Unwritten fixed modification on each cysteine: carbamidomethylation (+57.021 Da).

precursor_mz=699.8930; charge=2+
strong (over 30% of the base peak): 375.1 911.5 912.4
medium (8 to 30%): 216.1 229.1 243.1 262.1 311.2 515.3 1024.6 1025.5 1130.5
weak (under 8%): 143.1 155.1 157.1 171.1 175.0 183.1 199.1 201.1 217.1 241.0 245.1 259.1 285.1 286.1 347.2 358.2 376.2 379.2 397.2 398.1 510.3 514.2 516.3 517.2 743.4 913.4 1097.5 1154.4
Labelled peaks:
  911.5 y9
  375.1 b3
  912.4 y9 isotope
  262.1 b2
  1024.6 y10
  515.3 y5
  1025.5 y10 isotope
  376.2 b3 isotope
  358.2 b3-NH3
  347.2 a3
  743.4 y7
  245.1 b2-NH3
  516.3 y5 isotope
  157.1 y1-H2O
  175.0 y1
Best hit: M[Oxidation]NIIPAIDILGGR, 99%
PTMs: oxidation on M1 | Elemental formula: C61H107N17O18S | Mass error: +1.0 ppm | Bond coverage: 6 of 12 | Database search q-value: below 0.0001 | Species: Trichodesmium erythraeum | Order taken from the database: M1-N2, P5-A6, I7-D8, I9-G12

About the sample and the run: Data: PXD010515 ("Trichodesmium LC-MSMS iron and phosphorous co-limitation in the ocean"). Sample from Trichodesmium erythraeum IMS101. Digestion protease: trypsin. Mass spectrometer used: Orbitrap Fusion. Fragment m/z values are accurate only to about 0.5.